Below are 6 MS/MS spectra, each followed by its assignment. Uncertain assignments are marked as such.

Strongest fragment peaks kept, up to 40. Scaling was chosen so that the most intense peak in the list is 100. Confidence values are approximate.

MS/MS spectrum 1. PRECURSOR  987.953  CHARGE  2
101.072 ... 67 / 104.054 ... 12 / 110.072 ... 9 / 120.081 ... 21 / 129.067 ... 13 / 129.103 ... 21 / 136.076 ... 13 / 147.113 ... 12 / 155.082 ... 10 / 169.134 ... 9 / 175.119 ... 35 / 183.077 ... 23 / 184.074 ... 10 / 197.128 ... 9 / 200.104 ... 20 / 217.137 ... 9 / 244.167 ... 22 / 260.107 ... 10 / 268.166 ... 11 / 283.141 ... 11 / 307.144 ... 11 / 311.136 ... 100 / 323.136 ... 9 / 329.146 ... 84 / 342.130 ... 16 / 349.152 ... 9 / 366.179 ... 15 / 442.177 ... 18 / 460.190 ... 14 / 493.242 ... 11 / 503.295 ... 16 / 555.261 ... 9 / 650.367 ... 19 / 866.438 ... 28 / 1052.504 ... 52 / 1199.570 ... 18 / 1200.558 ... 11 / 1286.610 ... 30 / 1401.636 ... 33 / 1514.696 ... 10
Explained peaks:
- y1 +R, 175.119
- y5, 503.295
- y6 +F, 650.367
- y8 +SE, 866.438
- y10 +GE, 1052.504
- y11 +F, 1199.570
- y12 +S, 1286.610
- y13 +D, 1401.636
- y14 +I, 1514.696
- b3 +EAQ, 329.146
- b4 +M, 460.190
- b2-H2O, 183.077
- b3-H2O, 311.136
- b4-H2O, 442.177
- b5-H2O, 555.261
- int(AQ), 200.104
- int(QM), 260.107
- immonium Q, 101.072
- immonium M, 104.054
- immonium F, 120.081
First choice: EAQMIDSFGESEFGSAIR picked at isotope +1
Confidence: almost certain, 99%
Chemical formula: C84H128N22O31S

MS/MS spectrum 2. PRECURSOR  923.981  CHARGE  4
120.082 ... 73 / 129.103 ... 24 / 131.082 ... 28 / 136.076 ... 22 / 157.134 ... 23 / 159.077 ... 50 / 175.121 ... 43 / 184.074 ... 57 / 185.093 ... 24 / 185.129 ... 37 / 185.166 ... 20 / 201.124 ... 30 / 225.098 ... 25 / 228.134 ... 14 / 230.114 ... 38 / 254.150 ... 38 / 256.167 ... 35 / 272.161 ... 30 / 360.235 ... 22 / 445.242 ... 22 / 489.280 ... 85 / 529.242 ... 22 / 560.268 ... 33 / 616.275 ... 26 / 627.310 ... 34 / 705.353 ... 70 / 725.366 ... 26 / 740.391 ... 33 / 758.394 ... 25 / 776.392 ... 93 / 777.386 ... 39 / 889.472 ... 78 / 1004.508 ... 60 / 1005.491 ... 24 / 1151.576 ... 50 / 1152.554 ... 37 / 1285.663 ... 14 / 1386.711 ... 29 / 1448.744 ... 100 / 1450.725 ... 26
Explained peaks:
- y1 +R, 175.121
- y3 +GK, 360.235
- y4 +E, 489.280
- y6 +TD, 705.353
- y7 +A, 776.392
- y8 +L, 889.472
- y8 2+, 445.242
- y9 +D, 1004.508
- y10 +F, 1151.576
- y13 +PSL, 1448.744
- b2 +TG, 159.077
- b3 +L, 272.161
- b9, 758.394
- b3-H2O, 254.150
- b8-H2O, 627.310
- b9-H2O, 740.391
- a2, 131.082
- int(AL-CO), 157.134
- int(PS), 185.093
- int(AL), 185.129
- int(VT), 201.124
- int(SH), 225.098
- int(GLG), 228.134
- int(SAA), 230.114
- int(AAL), 256.167
- int(HYLD), 529.242
- immonium F, 120.082
- immonium Y, 136.076
First choice: TGLGSSAALVTALTASLLSHYLDPSLFDLATDEGKR picked at isotope +2
Confidence: highly likely, 90%
Chemical formula: C163H264N42O55

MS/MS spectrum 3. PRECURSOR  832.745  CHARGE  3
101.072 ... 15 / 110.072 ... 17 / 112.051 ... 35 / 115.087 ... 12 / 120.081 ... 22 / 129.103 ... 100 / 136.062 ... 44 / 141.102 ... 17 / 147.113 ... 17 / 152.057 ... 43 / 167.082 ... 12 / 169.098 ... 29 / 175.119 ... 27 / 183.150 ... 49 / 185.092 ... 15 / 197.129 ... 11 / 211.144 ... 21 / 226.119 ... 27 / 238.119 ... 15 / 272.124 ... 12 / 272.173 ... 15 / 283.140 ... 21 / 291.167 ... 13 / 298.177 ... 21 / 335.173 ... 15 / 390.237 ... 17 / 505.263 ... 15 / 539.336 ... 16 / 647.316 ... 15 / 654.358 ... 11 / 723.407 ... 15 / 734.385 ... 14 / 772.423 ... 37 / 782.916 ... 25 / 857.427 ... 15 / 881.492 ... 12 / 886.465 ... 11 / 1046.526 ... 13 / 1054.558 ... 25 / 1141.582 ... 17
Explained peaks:
- y1 +K, 147.113
- y3 +GS, 291.167
- y4 +V, 390.237
- y5 +D, 505.263
- y8 +PAV, 772.423
- y9 +N, 886.465
- y11 +PA, 1054.558
- y12 +S, 1141.582
- b3 +DGV, 272.124
- y1-H2O, 129.103
- b8-H3PO4, 734.385
- b11-H3PO4, 1046.526
- int(PAN), 283.140
- int(PIS), 298.177
- immonium Q, 101.072
First choice: DGVKPPAS[Phospho]PSQPISPANPAVDVGSK picked at isotope +1
Confidence: more likely than not, 80%
Other contenders: DGVKPPASPS[Phospho]QPISPANPAVDVGSK picked at isotope +1 - less likely, 10%

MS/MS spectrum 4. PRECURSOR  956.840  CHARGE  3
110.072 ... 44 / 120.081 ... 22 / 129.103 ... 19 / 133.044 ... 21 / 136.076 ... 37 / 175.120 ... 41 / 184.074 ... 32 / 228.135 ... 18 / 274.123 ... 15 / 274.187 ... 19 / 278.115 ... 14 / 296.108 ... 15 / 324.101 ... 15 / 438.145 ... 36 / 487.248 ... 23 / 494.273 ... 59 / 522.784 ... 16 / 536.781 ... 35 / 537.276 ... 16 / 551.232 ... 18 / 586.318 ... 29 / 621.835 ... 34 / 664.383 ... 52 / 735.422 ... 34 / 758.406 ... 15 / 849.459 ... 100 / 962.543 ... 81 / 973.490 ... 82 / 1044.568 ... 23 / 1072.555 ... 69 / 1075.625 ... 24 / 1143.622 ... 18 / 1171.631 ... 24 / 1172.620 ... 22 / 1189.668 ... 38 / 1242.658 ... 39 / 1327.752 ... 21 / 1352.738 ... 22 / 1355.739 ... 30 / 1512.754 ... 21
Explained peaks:
- y1 +R, 175.120
- y2 +V, 274.187
- y4 +GY, 494.273
- y6 +GI, 664.383
- y7 +A, 735.422
- y8 +N, 849.459
- y9 +I, 962.543
- y10 +L, 1075.625
- y11 +N, 1189.668
- y12 +Y, 1352.738
- y13 +C[Carbamidomethyl], 1512.754
- b7, 758.406
- b10 +SAG, 973.490
- b10 2+, 487.248
- b11 +V, 1072.555
- b11 2+, 536.781
- b12 +V, 1171.631
- b12 2+, 586.318
- b13 +A, 1242.658
- b13 2+, 621.835
- b14 +I, 1355.739
- a12, 1143.622
- a14, 1327.752
- int(NL), 228.135
- int(IC[Carbamidomethyl]), 274.123
- int(YN), 278.115
- int(C[Carbamidomethyl]Y-CO), 296.108
- int(C[Carbamidomethyl]Y), 324.101
- int(C[Carbamidomethyl]YN), 438.145
- int(IC[Carbamidomethyl]YN), 551.232
- immonium C(cam), 133.044
- immonium Y, 136.076
First choice: RGPYLGNSAGVVAIC[Carbamidomethyl]YNLINAGIGYVR picked at isotope +1
Confidence: almost certain, 99%
Chemical formula: C128H203N37O36S

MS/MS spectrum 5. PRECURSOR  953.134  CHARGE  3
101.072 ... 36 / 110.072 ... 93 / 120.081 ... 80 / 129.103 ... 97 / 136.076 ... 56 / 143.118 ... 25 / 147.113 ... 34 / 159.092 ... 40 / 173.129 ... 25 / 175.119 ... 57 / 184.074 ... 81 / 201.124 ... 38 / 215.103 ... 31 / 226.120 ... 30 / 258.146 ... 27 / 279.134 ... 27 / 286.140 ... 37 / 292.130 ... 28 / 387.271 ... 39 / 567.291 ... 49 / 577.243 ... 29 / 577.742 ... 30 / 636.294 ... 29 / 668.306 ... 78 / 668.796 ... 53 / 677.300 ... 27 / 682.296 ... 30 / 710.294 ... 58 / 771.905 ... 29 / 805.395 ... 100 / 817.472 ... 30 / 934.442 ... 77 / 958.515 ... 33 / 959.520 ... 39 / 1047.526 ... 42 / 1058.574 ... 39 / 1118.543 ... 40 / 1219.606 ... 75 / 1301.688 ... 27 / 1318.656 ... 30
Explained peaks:
- y1 +R, 175.119
- y5, 567.291
- y7 +HT, 805.395
- y8 +E, 934.442
- y9 +L, 1047.526
- y11 +TA, 1219.606
- b6, 710.294
- b10 2+, 577.243
- b12 2+ +LS, 677.300
- a6, 682.296
- int(LS-CO), 173.129
- int(LS), 201.124
- immonium Q, 101.072
- immonium H, 110.072
- immonium F, 120.081
- b10 2+ iso1, 577.742
First choice: C[Carbamidomethyl]PSDLHPM[Oxidation]AQLSLAVTALEHTSSFAR picked at isotope +2
Confidence: highly likely, 90%
Chemical formula: C122H195N35O40S2

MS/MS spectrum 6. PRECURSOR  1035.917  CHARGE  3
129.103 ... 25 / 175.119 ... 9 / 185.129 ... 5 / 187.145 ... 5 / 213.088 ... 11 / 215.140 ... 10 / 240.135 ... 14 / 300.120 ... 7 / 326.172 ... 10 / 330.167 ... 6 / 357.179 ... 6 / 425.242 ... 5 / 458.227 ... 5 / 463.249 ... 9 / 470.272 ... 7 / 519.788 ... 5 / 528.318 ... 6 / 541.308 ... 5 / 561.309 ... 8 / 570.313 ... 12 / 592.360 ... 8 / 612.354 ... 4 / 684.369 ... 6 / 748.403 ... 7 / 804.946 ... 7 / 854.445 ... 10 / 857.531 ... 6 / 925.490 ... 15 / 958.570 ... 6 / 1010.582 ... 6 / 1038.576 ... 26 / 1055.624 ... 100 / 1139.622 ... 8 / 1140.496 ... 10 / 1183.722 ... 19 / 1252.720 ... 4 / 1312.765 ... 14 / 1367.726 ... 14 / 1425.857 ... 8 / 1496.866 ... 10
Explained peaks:
- y1 +R, 175.119
- y8, 857.531
- y9 +T, 958.570
- y10 +P, 1055.624
- y10 2+, 528.318
- y11 +K, 1183.722
- y11 2+, 592.360
- y12 +E, 1312.765
- y13 +L, 1425.857
- y14 +A, 1496.866
- b4, 470.272
- b5 +A, 541.308
- b6 +A, 612.354
- b9 +GGQ, 854.445
- b10 +A, 925.490
- b10 2+, 463.249
- b11 +I, 1038.576
- b11 2+, 519.788
- b12 +T, 1139.622
- b12 2+, 570.313
- b13 +L, 1252.720
- b14 +D, 1367.726
- b14 2+, 684.369
- b15 2+ +Q, 748.403
- b16 2+ +L, 804.946
- b12-H2O 2+, 561.309
- a11, 1010.582
- int(AI), 185.129
- int(IT-CO), 187.145
- int(IT), 215.140
- int(TLD), 330.167
- int(LDQ), 357.179
- int(TLDQ), 458.227
First choice: ARIEAAGGQAITLDQLALEKPTGANTLLLR picked at isotope +1
Confidence: almost certain, 99%
Chemical formula: C135H234N40O43

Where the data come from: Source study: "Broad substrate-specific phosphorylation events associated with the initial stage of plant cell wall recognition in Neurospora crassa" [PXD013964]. organism=Neurospora crassa. Enzymatic digestion was performed using trypsin. Run on Q Exactive.